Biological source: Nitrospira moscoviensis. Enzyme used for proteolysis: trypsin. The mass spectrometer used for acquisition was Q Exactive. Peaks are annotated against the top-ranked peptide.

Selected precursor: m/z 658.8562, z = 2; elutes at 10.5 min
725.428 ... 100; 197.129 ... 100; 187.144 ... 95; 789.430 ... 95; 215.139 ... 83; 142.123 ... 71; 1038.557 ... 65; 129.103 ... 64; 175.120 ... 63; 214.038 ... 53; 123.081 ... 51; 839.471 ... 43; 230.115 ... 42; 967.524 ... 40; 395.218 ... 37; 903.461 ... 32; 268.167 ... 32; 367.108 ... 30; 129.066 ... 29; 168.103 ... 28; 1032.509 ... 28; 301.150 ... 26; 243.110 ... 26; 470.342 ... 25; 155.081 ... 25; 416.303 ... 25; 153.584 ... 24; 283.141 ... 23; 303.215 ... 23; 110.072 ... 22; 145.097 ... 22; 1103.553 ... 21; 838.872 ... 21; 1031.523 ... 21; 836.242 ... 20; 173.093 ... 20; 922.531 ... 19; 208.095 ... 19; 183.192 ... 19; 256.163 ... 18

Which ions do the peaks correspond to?
725.428 is y6-CH4SO, 197.129 is b2-H2O, 187.144 is a2, 789.430 is y6, 215.139 is b2, 175.120 is y1, 839.471 is y7-CH4SO, 230.115 is int. TAG, 395.218 is y6(2+), 903.461 is y7, 268.167 is b3-H2O, 301.150 is int. TAGA, 243.110 is int. GAN, 416.303 is y3, 283.141 is int. ANP, 303.215 is y2, 1031.523 is y9

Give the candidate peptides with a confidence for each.
ITAGANPM(+15.99)EIKR
Estimated confidence: near certain, 99%
Close rivals: none

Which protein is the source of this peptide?
Chaperonin GroEL (groEL, A0A0K2G9S5), residues 106 to 117.

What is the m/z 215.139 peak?
m/z 215.139 is assigned as b2, that is, the first 2 residues (IT), charge 1+.

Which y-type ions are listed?
y1, y2, y3, y6, y7 and y9.

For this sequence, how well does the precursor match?
Calc. m/z 658.8532, error +4.6 ppm.